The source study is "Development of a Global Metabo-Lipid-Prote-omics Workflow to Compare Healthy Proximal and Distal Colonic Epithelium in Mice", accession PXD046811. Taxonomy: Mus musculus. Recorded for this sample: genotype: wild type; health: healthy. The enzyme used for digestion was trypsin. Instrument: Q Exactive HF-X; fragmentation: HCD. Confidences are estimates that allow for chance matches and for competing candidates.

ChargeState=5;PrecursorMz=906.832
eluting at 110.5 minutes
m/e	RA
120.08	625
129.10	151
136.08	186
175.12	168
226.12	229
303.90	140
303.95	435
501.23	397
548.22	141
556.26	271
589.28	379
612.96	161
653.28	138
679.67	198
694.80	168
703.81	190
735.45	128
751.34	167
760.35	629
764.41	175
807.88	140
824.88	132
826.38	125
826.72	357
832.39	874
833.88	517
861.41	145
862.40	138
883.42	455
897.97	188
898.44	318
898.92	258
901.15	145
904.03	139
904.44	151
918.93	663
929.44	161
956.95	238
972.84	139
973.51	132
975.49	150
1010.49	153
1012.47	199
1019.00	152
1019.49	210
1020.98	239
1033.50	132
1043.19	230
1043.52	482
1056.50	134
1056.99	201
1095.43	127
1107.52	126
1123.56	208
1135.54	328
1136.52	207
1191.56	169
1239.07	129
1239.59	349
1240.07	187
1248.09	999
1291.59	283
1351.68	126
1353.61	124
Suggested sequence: no reliable match
Precursor neutral mass: 4529.124 Da